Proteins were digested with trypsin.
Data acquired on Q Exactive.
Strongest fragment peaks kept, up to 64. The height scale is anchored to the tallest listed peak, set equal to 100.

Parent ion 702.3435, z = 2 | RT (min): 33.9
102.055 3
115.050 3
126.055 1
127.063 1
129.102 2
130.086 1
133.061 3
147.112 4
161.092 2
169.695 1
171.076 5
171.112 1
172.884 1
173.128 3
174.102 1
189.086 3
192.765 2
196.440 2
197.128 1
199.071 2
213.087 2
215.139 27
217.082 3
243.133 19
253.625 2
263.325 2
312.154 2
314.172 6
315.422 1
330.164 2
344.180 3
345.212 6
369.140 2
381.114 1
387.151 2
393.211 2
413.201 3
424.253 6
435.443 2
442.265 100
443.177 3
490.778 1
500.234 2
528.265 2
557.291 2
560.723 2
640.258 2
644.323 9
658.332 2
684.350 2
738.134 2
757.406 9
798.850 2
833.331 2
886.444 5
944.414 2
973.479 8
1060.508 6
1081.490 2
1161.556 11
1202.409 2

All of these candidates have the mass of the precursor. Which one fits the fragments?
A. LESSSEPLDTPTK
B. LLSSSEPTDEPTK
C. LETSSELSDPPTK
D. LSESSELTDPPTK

Choice C, LETSSELSDPPTK.

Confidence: 90%
Ions assigned:
- immonium E, 102.055
- y1-H2O, 129.102
- y1-NH3, 130.086
- y1, 147.112
- internal TS-CO, 161.092
- internal TS-H2O, 171.076
- internal TS, 189.086
- internal SE-H2O, 199.071
- internal DP, 213.087
- a2, 215.139
- internal SE, 217.082
- b2, 243.133
- internal SEL-H2O, 312.154
- internal SEL, 330.164
- b3, 344.180
- y3, 345.212
- b4-H2O, 413.201
- y4-H2O, 424.253
- y4, 442.265
- b5-H2O, 500.234
- y5, 557.291
- y6, 644.323
- y7, 757.406
- y8, 886.444
- b9-H2O, 944.414
- y9, 973.479
- y10, 1060.508
- y11, 1161.556